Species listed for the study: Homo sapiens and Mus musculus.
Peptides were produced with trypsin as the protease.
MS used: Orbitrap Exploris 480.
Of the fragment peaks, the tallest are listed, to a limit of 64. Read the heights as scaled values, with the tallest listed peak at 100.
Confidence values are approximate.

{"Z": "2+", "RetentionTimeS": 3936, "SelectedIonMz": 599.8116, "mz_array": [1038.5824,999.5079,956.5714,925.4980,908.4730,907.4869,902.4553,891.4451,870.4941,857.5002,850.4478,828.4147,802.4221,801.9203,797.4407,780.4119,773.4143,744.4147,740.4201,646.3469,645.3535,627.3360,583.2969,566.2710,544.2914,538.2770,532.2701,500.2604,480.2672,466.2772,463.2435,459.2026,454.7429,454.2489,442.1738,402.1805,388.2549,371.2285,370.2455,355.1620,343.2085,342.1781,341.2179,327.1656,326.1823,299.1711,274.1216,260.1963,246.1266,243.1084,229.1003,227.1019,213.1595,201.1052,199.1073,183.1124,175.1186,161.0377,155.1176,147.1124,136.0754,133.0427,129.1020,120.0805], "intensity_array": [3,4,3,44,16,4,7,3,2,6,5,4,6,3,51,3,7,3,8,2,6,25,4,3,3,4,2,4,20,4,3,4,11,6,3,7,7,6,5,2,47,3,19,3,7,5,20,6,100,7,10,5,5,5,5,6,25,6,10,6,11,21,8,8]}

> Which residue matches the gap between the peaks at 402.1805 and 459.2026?
The match is glycine (G): gap 57.0221, residue mass 57.0215.

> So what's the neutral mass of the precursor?
The value is 1197.609 Da, the product of (m/z − 1.00728) and 2.

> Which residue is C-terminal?
Arginine, symbol R.

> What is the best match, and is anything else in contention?
C(+57.02)LQGLFHPAR
ID confidence: 99%
Other contenders: none close

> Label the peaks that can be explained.
120.0805 imm F; 133.0427 a1; 175.1186 y1; 246.1266 a2; 274.1216 b2; 299.1711 int LQG; 326.1823 y3-NH3; 343.2085 y3; 402.1805 b3; 442.1738 b4-NH3; 454.7429 y8-NH3++; 459.2026 b4; 463.2435 y4-NH3; 480.2672 y4; 627.3360 y5; 740.4201 y6; 780.4119 y7-NH3; 797.4407 y7; 908.4730 y8-NH3; 925.4980 y8; 1038.5824 y9

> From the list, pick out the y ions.
y1, y3, y4, y5, y6, y7, y8 and y9.